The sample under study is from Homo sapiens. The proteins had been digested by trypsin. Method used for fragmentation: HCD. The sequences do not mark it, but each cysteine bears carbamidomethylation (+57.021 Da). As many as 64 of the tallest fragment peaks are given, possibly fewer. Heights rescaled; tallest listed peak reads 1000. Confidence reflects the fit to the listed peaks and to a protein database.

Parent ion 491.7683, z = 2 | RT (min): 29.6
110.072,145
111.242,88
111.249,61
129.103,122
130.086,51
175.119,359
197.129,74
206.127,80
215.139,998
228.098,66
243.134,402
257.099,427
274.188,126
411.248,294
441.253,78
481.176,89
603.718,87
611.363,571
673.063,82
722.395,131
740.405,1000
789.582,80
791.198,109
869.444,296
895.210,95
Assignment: LEQ[+0.9840]SLHVR [99%]
Modifications: deamidation on Q3; Elemental formula: C42H71N13O14; Precursor error: -2.3 ppm; Bond coverage: 6 of 7; Source protein: Ret finger protein-like 4B (RFPL4B, Q6ZWI9); Protein positions: 80-87; Species: Homo sapiens
Explained peaks: y1 at 175.119 | y2 at 274.188 | y3 at 411.248 | y5 at 611.363 | y6 at 740.405 | y7 at 869.444 | b2 at 243.134 | y6-H2O at 722.395 | a2 at 215.139 | Imm-H at 110.072